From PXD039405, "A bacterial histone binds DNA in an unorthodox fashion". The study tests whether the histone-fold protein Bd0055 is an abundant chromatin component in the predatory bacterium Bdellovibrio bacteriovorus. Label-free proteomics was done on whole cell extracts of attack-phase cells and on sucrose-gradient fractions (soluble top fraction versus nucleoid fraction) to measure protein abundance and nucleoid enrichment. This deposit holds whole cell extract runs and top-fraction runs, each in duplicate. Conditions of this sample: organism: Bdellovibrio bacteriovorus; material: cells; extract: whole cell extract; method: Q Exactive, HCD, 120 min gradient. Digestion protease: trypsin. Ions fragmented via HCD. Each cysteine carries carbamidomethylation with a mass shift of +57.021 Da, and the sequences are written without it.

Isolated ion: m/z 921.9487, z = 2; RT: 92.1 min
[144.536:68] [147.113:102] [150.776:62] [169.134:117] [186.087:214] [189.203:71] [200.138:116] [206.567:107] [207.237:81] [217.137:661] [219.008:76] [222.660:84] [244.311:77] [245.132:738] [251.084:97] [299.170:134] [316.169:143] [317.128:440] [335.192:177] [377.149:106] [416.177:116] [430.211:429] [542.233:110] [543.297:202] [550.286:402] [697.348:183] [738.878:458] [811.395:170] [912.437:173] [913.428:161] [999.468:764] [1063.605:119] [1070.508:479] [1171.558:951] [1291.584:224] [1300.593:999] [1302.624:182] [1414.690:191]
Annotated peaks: 147.113 -> y1 | 335.192 -> y3 | 550.286 -> y5 | 697.348 -> y6 | 811.395 -> y7 | 912.437 -> y8 | 999.468 -> y9 | 1070.508 -> y10 | 1171.558 -> y11 | 1300.593 -> y12 | 245.132 -> b2 | 316.169 -> b3 | 430.211 -> b4 | 543.297 -> b5 | 217.137 -> a2 | 913.428 -> precursor-NH3++ | 186.087 -> internal AN | 299.170 -> internal ANL | 317.128 -> internal MAN
First choice: IMANLETASTNFSQTSK (confidence 0.99)
PTMs: none
Chemical formula: C77H127N21O29S
Theoretical neutral mass: 1841.8829 Da
Bonds covered: 13 of 16
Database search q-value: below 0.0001
Protein match: ABC transporter substrate-binding protein (B9G79_02405, A0A1Z3N540)
Protein positions: 176-192
Organism: Bdellovibrio bacteriovorus
Observed mass: 1841.883 Da